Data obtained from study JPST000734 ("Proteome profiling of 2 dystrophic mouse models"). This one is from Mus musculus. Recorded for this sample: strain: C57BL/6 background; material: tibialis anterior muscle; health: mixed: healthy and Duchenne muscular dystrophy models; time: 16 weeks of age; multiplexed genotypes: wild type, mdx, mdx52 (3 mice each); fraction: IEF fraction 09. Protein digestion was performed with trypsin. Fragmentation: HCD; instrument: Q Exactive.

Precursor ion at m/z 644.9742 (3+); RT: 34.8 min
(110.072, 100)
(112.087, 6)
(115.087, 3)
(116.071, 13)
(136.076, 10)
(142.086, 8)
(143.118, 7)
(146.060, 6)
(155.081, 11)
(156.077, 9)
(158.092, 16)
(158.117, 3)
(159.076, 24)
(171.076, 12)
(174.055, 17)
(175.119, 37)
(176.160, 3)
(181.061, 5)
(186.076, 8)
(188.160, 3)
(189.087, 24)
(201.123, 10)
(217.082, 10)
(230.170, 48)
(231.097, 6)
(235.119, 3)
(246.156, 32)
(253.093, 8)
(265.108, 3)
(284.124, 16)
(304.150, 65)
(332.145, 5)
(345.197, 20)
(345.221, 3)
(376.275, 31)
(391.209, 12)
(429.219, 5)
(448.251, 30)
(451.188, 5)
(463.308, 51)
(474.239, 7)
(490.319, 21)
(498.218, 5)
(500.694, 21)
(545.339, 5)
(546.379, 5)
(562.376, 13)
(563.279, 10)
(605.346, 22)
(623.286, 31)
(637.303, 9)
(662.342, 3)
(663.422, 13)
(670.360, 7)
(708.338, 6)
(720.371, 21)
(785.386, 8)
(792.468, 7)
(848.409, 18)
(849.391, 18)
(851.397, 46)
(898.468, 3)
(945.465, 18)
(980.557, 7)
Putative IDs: {"[+229.1629]-DYDLDHPGEVDSVSR": "99%"}
PTMs: a TMT 6/10/11-plex tag on the N-terminus | Elemental formula: C79[13C]4H126N21[15N]O31 | Calculated monoisotopic mass: 1931.9064 Da | Bonds covered: 9 of 14 | Protein's organism: Mus musculus | Precursor neutral mass: 1931.901 Da | Residues whose order the peaks leave open: Y2-D3, L4-D5, G8-E9, S12-S14
Fragment annotation: immonium H 110.07; immonium R-NH3 112.09; immonium Y 136.08; y1-NH3 158.09; y1 175.12; whole tag 230.17; internal PGE 284.12; b1 345.20; y4 448.25; internal PGEVD 498.22; y5 563.28; b3 623.29; y6 662.34; y8 848.41; b5 851.40; y9 945.47